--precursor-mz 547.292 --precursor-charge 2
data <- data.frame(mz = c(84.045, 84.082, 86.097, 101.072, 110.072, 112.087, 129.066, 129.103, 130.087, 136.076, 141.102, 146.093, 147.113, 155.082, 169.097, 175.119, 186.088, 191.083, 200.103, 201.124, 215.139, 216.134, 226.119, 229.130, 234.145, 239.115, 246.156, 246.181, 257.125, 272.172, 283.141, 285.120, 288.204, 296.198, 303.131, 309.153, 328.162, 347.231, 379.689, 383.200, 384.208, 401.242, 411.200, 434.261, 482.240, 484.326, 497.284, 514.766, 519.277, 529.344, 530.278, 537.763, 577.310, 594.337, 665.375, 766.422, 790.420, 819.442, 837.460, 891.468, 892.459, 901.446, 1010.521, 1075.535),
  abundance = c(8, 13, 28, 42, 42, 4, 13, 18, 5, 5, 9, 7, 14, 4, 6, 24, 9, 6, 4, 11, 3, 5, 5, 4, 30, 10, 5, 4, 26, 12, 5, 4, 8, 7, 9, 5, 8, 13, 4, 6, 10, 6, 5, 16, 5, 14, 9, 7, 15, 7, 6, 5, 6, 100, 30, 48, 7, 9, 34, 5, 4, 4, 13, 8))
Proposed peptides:
* AGQATAPPAGPR | 99%
PTMs: none
Chemical formula: C46H76N16O15
Matched intensity: 53%
Backbone bonds with an ion: 8 of 11
Order taken from the database: A1-G2, P8-G10
Peak identities: 175.119 y1, 272.172 y2, 497.284 y5, 594.337 y6, 665.375 y7, 766.422 y8, 837.460 y9, 129.066 b2, 257.125 b3, 328.162 b4, 577.310 y6-NH3, 819.442 y9-H2O, 239.115 b3-H2O, 411.200 b5-H2O, 482.240 b6-H2O, 101.072 a2, 229.130 a3, 141.102 internal-AP-CO, 155.082 internal-GP, 169.097 internal-AP, 186.088 internal-GQ, 200.103 internal-QA, 226.119 internal-PAG, 84.045 immonium Q-NH3, 112.087 immonium R-NH3

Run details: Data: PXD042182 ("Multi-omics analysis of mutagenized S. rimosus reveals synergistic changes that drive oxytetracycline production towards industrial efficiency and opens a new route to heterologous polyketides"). Sample from Streptomyces rimosus subsp. rimosus. Enzyme: trypsin. Instrument: Q Exactive HF. The peak lists were processed by MaxQuant, which moves fragments of known charge to their 1+ m/z.